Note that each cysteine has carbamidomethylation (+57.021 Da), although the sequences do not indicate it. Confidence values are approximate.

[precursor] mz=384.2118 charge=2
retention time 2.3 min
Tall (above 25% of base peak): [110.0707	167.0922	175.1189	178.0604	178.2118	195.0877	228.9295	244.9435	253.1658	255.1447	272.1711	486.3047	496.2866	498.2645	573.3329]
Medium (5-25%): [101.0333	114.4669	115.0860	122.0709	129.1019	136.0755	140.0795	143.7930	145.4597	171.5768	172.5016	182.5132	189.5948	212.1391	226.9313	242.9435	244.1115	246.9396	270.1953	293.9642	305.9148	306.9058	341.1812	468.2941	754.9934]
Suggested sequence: GHSTLPR
Reliability: 0.90
Mods: none; Precursor mass error: +0.6 ppm; Matched intensity: 44%; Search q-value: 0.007; Order not shown by the fragments: G1-H2, T4-L5
Peak labels: y2 at 272.1711, y5 at 573.3329, b2 at 195.0877, imm. H at 110.0707, a2 at 167.0922, y1 at 175.1189, y2-NH3 at 255.1447, y4 at 486.3047, y4-H2O at 468.2941

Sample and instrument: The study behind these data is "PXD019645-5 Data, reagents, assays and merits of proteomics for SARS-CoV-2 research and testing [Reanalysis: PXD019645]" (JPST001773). Enzyme: trypsin. The experiment used Orbitrap Fusion Lumos as its mass spectrometer.